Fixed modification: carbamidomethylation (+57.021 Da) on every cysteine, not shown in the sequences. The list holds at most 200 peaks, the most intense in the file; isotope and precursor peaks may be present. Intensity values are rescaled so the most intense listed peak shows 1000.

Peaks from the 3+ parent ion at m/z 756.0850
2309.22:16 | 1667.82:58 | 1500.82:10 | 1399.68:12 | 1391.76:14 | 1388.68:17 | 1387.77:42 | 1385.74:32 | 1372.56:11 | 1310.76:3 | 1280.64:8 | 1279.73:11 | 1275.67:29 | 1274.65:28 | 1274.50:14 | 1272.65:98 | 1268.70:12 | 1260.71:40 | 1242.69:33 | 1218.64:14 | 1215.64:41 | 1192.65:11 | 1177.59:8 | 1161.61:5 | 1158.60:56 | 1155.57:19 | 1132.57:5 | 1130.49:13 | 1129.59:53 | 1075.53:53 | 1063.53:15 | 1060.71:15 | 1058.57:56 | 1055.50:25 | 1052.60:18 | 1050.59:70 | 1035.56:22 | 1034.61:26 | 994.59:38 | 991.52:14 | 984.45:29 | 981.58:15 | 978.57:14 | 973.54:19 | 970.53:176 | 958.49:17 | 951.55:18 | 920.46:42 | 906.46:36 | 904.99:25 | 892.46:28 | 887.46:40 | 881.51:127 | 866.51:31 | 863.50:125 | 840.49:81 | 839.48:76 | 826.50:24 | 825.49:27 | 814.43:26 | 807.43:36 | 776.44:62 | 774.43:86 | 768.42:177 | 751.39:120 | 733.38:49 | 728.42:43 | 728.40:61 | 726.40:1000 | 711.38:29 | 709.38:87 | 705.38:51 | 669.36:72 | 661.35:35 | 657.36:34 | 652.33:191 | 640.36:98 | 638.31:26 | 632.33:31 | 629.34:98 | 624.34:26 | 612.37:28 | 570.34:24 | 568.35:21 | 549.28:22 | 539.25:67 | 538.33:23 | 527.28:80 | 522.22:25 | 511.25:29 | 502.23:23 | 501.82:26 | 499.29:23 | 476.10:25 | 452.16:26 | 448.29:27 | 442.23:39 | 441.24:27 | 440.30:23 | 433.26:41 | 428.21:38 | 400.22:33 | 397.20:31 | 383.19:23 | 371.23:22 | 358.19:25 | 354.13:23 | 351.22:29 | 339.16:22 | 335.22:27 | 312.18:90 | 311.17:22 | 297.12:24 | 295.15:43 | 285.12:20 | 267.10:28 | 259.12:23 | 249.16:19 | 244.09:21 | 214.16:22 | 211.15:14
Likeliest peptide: QLAENLVIIGGTSMLPGFLHR
Probability: 0.99
Modified residues: none
Theoretical neutral mass: 2265.2304 Da
Error: +1.2 ppm
Share of listed intensity explained: 51%
From protein: Actin-related protein 10 (Actr10, Q9QZB7)
Location: 298-318
Taxon: Mus musculus
Order taken from the database: Q1-E4, N5-L6, T12-S13, G17-L19, H20-R21
Explained peaks:
211.15: int(LP)
214.16: a(2)
244.09: int(EN)
295.15: y(2)-NH3
312.18: y(2)
428.21: int(LAEN)
442.23: b(4)
539.25: b(5)-NH3
629.34: y(5)
652.33: b(6)-NH3
669.36: b(6)
709.38: y(6)-NH3
726.40: y(6)
751.39: b(7)-NH3
768.42: b(7)
839.48: y(7)
863.50: b(8)-H2O
881.51: b(8)
970.53: y(8)
994.59: b(9)
1158.60: y(10)
1192.65: b(12)-NH3
1215.64: y(11)
1272.65: y(12)
1385.74: y(13)

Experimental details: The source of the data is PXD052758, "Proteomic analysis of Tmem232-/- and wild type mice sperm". Sample: Mus musculus. The digestion used trypsin. The peptides were measured on timsTOF Pro. The peak lists were processed by MaxQuant, which moves fragments of known charge to their 1+ m/z.